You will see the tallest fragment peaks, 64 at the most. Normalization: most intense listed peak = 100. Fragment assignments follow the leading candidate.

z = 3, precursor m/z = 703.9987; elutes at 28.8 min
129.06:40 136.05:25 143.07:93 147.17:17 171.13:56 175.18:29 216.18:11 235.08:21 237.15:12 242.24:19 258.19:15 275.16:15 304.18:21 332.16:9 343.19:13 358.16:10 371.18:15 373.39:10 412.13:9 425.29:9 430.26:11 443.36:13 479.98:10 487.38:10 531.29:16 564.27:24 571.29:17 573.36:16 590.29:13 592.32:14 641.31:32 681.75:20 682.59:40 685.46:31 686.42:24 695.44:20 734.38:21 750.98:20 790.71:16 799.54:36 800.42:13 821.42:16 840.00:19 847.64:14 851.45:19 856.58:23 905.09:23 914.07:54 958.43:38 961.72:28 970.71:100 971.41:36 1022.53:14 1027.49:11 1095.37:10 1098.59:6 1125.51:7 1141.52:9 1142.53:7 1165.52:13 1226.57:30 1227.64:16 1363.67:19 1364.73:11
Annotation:
143.07 → a(2)
171.13 → b(2)
175.18 → y(1)
304.18 → y(2)
564.27 → y(4)
571.29 → y(15)³⁺
592.32 → b(6)-H2O
682.59 → y(12)²⁺
734.38 → y(6)
750.98 → y(13)²⁺
799.54 → y(14)²⁺
821.42 → y(7)
856.58 → y(15)²⁺
905.09 → y(16)-H2O²⁺
914.07 → y(16)²⁺
970.71 → y(17)²⁺
1022.53 → y(9)
1226.57 → y(11)
1227.64 → y(11) 13C
1363.67 → y(12)
1364.73 → y(12) 13C
Putative peptide: AVLDNPHHGFSNSGIMEER
ID confidence: firm
Modified residues: none
Chemical formula: C89H136N28O30S
Calculated mass: 2108.9698 Da
Error: +2.1 ppm
Explained intensity: 49%
Backbone bonds with an ion: 13 of 18
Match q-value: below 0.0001
Protein's organism: Homo sapiens

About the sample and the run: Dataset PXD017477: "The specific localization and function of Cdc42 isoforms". The sample analysed here came from Homo sapiens. Sample conditions: strain: HEK; material: cell lysate; extract: GFP-Trap immunoprecipitation, on-bead trypsin/LysC digest; time: 2 days after transfection. The digesting enzyme was trypsin. Acquisition details: instrument Orbitrap Fusion, fragmentation HCD. Fragment tolerance: 0.5 m/z.